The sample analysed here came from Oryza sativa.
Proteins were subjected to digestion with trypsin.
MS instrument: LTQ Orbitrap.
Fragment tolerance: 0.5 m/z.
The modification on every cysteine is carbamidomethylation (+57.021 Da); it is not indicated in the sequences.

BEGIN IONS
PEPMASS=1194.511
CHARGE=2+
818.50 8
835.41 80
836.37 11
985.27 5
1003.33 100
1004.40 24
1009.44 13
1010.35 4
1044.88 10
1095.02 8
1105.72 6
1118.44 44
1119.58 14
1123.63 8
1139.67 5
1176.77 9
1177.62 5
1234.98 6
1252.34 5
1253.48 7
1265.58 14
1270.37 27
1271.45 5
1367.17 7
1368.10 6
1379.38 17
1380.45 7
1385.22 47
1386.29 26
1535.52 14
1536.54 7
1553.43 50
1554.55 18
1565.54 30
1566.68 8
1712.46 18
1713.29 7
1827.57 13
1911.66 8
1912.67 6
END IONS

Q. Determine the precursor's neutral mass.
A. Multiplying (m/z − 1.00728) by 2 gives a neutral mass of 2387.007 Da.

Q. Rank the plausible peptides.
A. AEVCTDFGENFDPAPFNGLCK 0.99

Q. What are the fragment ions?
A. y9 = 1003.33, y7 = 835.41, b14 = 1553.43, b12 = 1385.22, y10 = 1118.44, y14 = 1565.54, b11 = 1270.37, b12 isotope = 1386.29, y9 isotope = 1004.40, y15 = 1712.46, b14 isotope = 1554.55, y12 = 1379.38, y10 isotope = 1119.58, y11 = 1265.58, b14-H2O = 1535.52, y16 = 1827.57, b9 = 1009.44, y7 isotope = 836.37, y18++ = 1044.88, y14 isotope = 1566.68, y15 isotope = 1713.29, b11-NH3 = 1253.48, y12 isotope = 1380.45, b11-H2O = 1252.34, b11 isotope = 1271.45, y9-H2O = 985.27, b9 isotope = 1010.35

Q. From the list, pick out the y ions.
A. y7, y9, y10, y11, y12, y14, y15, y16 and y18.